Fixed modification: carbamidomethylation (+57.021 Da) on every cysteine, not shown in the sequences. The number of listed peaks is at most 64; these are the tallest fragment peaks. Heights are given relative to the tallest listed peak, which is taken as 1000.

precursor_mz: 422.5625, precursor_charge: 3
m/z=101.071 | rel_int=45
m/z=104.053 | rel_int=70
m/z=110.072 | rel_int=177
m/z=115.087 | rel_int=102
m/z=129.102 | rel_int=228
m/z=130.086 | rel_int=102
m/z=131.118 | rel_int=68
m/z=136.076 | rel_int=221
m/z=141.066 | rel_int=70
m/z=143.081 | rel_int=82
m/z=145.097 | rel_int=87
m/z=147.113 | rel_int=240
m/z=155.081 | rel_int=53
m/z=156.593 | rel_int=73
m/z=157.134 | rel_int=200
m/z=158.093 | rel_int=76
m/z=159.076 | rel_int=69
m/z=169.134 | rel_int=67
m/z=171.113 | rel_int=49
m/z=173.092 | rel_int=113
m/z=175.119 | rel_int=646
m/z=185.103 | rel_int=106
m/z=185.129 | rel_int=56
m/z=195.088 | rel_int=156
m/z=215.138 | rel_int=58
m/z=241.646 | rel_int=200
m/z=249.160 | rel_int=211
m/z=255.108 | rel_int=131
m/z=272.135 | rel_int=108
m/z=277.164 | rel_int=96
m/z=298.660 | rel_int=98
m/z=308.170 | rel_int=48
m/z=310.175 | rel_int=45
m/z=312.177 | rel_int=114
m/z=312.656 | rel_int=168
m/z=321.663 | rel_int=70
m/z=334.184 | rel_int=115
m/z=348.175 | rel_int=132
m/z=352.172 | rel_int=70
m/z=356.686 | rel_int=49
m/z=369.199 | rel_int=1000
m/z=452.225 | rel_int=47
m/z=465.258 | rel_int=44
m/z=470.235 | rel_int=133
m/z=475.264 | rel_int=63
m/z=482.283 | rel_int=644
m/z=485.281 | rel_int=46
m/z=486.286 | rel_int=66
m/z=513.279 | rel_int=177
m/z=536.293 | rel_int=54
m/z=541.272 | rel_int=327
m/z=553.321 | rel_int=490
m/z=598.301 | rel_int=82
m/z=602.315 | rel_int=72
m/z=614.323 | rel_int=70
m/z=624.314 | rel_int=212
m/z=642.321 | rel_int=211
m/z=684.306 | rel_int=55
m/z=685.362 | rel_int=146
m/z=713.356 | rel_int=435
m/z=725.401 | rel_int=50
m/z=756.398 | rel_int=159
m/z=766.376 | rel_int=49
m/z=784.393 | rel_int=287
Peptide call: DRPTATAALGHR
How sure: 99%
Calculated mass: 1264.6636 Da | Bond coverage: 9 of 11 | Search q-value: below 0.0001 | Protein: Protein kinase domain-containing protein (CHLRE_01g002550v5, A0A2K3E4T2) | Protein positions: 341-352 | Taxon: Chlamydomonas reinhardtii | Order taken from the database: D1-R2, P3-T4
Marked peaks: immonium H 110.072; int(AA-CO) 115.087; int(AA) 143.081; int(TA-CO) 145.097; int(TA-H2O) 155.081; y2++ 156.593; int(AL-CO) 157.134; y1-NH3+ 158.093; int(LG) 171.113; int(TA) 173.092; y1+ 175.119; y3++ 185.103; int(AL) 185.129; int(GH) 195.088; y4++ 241.646; b2-NH3+ 255.108; b2+ 272.135; y5++ 277.164; int(LGH) 308.170; y2+ 312.177; b6-H2O++ 312.656; b6++ 321.663; b7-H2O++ 348.175; y3-NH3+ 352.172; y3+ 369.199; b4-H2O+ 452.225; y4-NH3+ 465.258; b4+ 470.235; y4+ 482.283; a5+ 513.279; y5-NH3+ 536.293; b5+ 541.272; y5+ 553.321; a6+ 614.323; b6-H2O+ 624.314; b6+ 642.321; a7+ 685.362; b7+ 713.356; y7+ 725.401; a8+ 756.398; b8-H2O+ 766.376; b8+ 784.393

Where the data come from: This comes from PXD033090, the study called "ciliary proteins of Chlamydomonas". Sample source (organism): Chlamydomonas reinhardtii. Proteolysis: trypsin. Setup: Q Exactive HF, HCD.